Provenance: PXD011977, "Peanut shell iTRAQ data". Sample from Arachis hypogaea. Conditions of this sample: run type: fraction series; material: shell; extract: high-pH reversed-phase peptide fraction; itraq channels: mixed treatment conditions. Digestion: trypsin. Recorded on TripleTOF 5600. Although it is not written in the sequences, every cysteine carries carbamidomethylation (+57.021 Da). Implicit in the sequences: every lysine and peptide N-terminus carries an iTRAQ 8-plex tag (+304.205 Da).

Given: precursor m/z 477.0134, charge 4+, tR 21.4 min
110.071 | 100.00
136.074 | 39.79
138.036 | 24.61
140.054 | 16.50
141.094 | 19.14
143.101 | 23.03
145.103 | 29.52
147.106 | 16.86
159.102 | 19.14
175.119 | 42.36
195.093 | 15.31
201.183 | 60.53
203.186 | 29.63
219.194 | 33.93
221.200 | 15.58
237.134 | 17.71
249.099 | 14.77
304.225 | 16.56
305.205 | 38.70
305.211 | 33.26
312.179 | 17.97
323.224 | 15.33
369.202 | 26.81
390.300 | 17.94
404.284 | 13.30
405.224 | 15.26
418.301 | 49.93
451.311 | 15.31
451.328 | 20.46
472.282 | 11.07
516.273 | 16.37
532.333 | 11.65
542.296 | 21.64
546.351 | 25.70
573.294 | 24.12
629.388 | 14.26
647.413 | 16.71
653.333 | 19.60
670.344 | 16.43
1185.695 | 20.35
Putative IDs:
#1 QTLRPLGDFGFGHR 0.99
Mass error: -4.1 ppm
Intensity explained: 28%
Protein's organism: Arachis hypogaea
Observed mass: 1904.024 Da
Order not fixed by the main ion series: Q1-L3, R4-D8
Ions assigned:
175.12 → y1
312.18 → y2
369.20 → y3
516.27 → y4
573.29 → y5
647.41 → b3
1185.70 → b8
629.39 → b3-H2O
110.07 → Imm-H